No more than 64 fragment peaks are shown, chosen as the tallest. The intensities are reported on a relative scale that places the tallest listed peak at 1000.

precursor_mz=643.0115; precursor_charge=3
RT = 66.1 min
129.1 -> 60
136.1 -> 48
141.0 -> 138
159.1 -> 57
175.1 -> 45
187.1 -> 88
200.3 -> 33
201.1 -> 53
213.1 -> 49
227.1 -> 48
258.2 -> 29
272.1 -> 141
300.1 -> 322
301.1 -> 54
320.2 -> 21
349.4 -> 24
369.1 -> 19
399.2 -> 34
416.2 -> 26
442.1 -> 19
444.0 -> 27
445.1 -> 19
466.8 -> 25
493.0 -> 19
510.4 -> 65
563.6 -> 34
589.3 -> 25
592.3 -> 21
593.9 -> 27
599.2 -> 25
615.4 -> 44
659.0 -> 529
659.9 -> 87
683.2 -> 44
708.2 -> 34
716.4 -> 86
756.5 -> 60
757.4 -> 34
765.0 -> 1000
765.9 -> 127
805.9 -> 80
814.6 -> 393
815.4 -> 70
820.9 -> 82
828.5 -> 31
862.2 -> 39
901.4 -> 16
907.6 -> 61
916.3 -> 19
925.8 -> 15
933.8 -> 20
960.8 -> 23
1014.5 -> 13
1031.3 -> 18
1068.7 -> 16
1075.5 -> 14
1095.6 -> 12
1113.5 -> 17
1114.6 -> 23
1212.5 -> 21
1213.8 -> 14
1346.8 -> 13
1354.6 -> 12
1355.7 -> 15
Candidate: LWVPDSPNRGFIELQR
Est. probability: 0.99
PTMs: none; Calculated monoisotopic mass: 1926.0112 Da; Error: +0.8 ppm; Bonds covered: 8 of 15; Neutral mass: 1926.013 Da
Ion assignments: y1 at 175.1, y3 at 416.2, y10++ at 615.4, y11++ at 659.0, y12++ at 716.4, y13++ at 765.0, y14++ at 814.6, y15++ at 907.6, b2 at 300.1, y9-H2O at 1114.6, a2 at 272.1, imm. W at 159.1

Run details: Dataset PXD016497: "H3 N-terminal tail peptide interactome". Sample source (organism): Xenopus laevis. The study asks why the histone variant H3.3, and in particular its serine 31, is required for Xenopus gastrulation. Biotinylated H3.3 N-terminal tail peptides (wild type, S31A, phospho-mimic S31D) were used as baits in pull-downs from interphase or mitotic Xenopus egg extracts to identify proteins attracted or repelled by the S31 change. Experimental condition: material: egg extract; extract: biotinylated H3.3 N-terminal tail peptide pull-down, streptavidin beads. The protease used was trypsin. Acquired on Orbitrap Fusion with HCD. MS2 resolution: low (0.5 m/z tolerance).